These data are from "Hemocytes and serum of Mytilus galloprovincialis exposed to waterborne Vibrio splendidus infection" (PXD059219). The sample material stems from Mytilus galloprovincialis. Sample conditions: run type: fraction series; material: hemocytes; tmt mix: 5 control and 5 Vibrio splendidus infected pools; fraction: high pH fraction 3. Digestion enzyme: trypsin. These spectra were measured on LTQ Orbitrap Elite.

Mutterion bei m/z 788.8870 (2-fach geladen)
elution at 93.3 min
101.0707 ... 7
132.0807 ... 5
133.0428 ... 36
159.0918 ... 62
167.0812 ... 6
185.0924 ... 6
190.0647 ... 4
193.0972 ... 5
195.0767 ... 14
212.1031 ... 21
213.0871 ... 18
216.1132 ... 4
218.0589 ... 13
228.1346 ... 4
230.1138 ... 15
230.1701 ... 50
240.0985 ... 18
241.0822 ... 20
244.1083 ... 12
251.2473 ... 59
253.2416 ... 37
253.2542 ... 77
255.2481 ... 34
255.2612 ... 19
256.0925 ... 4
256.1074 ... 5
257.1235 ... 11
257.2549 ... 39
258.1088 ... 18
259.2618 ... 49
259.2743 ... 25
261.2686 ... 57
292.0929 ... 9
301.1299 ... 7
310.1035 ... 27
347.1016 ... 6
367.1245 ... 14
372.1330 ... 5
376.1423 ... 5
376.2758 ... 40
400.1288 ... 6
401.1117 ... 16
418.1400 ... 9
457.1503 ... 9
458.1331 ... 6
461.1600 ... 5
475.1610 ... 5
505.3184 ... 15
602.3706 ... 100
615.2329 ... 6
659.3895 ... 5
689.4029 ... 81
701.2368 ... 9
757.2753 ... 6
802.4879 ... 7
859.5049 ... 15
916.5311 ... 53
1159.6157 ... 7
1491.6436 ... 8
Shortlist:
1. QEC[Carbamidomethyl]GWGGISPEK[TMT6plex]	99%
Monoisotopic mass: 1575.7554 Da; Error: +2.5 ppm; Bond coverage: 10 of 11
Labelled peaks:
101.0707 ... 7 "a1"
132.0807 ... 5 "?"
133.0428 ... 36 "imm. C(cam)"
159.0918 ... 62 "imm. W"
167.0812 ... 6 "int(SP-H2O)"
185.0924 ... 6 "int(SP)"
190.0647 ... 4 "int(C[Carbamidomethyl]G-CO)"
193.0972 ... 5 "?"
195.0767 ... 14 "?"
212.1031 ... 21 "?"
213.0871 ... 18 "?"
216.1132 ... 4 "int(GW-CO)"
218.0589 ... 13 "int(C[Carbamidomethyl]G)"
228.1346 ... 4 "int(GGI)"
230.1138 ... 15 "a2"
230.1701 ... 50 "cleaved tag"
240.0985 ... 18 "b2-H2O"
241.0822 ... 20 "b2-NH3"
244.1083 ... 12 "int(GW)"
251.2473 ... 59 "?"
253.2416 ... 37 "?"
253.2542 ... 77 "?"
255.2481 ... 34 "?"
255.2612 ... 19 "?"
256.0925 ... 4 "?"
256.1074 ... 5 "?"
257.1235 ... 11 "?"
257.2549 ... 39 "?"
258.1088 ... 18 "b2"
259.2618 ... 49 "?"
259.2743 ... 25 "?"
261.2686 ... 57 "?"
292.0929 ... 9 "?"
301.1299 ... 7 "int(GWG)"
310.1035 ... 27 "?"
347.1016 ... 6 "int(EC[Carbamidomethyl]G)"
367.1245 ... 14 "?"
372.1330 ... 5 "?"
376.1423 ... 5 "?"
376.2758 ... 40 "y1"
400.1288 ... 6 "b3-H2O"
401.1117 ... 16 "b3-NH3"
418.1400 ... 9 "b3"
457.1503 ... 9 "b4-H2O"
458.1331 ... 6 "b4-NH3"
461.1600 ... 5 "int(C[Carbamidomethyl]GWG)"
475.1610 ... 5 "b4"
505.3184 ... 15 "y2"
602.3706 ... 100 "y3"
615.2329 ... 6 "?"
659.3895 ... 5 "?"
689.4029 ... 81 "y4"
701.2368 ... 9 "b6-NH3"
757.2753 ... 6 "b7-H2O"
802.4879 ... 7 "y5"
859.5049 ... 15 "y6"
916.5311 ... 53 "y7"
1159.6157 ... 7 "?"
1491.6436 ... 8 "?"